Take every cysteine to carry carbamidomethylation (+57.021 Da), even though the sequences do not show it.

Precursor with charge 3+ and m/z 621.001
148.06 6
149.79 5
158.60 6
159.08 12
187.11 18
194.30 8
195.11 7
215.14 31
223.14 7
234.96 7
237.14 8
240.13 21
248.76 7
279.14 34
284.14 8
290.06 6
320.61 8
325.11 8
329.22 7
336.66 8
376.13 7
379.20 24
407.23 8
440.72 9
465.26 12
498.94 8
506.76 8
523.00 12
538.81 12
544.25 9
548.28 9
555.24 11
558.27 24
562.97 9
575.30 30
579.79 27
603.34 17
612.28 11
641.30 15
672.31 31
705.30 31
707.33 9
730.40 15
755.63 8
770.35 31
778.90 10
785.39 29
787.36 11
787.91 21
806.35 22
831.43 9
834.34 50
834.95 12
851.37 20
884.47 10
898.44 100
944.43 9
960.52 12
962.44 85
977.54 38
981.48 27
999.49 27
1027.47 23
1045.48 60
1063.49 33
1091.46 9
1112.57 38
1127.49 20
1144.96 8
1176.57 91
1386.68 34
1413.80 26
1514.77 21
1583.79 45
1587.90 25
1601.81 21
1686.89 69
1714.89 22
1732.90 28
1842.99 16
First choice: SADNRQIVSGSRDKSIK, high, 99%
Matched intensity: 24%
Cleavages seen: 10 of 16
Source protein: Small ribosomal subunit protein RACK1 (rack-1, Q21215)
Location: 120-136
Specificity: one end was not made by the enzyme
Order not shown by the fragments: S1-A2, N4-R5, S9-D13
Annotated peaks: b2 159.08; y3-H2O 329.22; b6^2 336.66; y10^2 538.81; b5 544.25; b6 672.31; b7 785.39; b8 884.47; y9-NH3 960.52; y9 977.54; b13 1386.68; b14 1514.77; b15-H2O 1583.79; y14 1587.90; b15 1601.81; a16 1686.89; b16 1714.89

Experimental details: This one is from Caenorhabditis elegans. Cleaved with chymotrypsin.